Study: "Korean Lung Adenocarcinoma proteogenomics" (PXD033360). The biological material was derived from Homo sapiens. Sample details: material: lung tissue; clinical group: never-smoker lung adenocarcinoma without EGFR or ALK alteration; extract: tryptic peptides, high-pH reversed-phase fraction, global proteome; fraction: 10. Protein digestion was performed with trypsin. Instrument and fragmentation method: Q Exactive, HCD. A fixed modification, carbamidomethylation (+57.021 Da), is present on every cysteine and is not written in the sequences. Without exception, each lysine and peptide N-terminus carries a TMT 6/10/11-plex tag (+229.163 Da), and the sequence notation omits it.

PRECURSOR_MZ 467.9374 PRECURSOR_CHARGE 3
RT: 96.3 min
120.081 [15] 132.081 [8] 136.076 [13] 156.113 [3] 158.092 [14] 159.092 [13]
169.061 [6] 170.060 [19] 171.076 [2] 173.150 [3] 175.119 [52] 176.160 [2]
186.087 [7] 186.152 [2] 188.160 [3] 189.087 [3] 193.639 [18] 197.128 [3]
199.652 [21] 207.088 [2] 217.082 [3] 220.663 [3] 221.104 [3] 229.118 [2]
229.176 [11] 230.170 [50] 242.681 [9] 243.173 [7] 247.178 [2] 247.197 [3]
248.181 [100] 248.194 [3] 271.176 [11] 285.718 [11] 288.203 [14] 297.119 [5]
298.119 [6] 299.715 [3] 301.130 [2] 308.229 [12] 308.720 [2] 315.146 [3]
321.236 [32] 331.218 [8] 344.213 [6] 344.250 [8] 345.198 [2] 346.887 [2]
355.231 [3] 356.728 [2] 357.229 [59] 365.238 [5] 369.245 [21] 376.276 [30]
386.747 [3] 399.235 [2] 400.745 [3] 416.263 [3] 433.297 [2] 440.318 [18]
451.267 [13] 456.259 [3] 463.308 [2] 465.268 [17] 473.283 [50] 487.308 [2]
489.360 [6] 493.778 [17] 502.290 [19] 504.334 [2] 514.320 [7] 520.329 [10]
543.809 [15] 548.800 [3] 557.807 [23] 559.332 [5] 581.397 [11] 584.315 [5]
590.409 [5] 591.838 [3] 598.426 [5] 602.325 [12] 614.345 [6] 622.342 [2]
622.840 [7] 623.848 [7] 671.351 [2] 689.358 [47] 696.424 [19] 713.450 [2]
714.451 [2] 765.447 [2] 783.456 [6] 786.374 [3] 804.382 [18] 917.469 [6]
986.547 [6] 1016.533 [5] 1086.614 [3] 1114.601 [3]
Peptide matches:
  RVLDSEGQLR | very strong, 99%
Precursor mass error: -2.5 ppm; Matched intensity: 49%; Cleavages seen: 9 of 9; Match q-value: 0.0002; Taxon: Homo sapiens; Measured neutral mass: 1400.790 Da; Residues the ladder does not order: none
Fragment assignments: {"175.12": "y1", "288.20": "y2", "416.26": "y3", "473.28": "y4", "602.33": "y5", "689.36": "y6", "804.38": "y7", "917.47": "y8", "1016.53": "y9", "193.64": "b1^2+", "243.17": "b2^2+", "598.43": "b3", "299.72": "b3^2+", "713.45": "b4", "357.23": "b4^2+", "400.75": "b5^2+", "465.27": "b6^2+", "986.55": "b7", "493.78": "b7^2+", "1114.60": "b8", "557.81": "b8^2+", "614.35": "b9^2+", "158.09": "y1-17", "271.18": "y2-17", "399.24": "y3-17", "456.26": "y4-17", "584.32": "y5-18", "671.35": "y6-18", "786.37": "y7-18", "581.40": "b3-17", "696.42": "b4-17", "783.46": "b5-17", "548.80": "b8-18^2+", "1086.61": "a8", "186.09": "internal-GQ", "189.09": "internal-SE-28", "217.08": "internal-SE", "229.12": "internal-LD", "230.17": "intact tag"}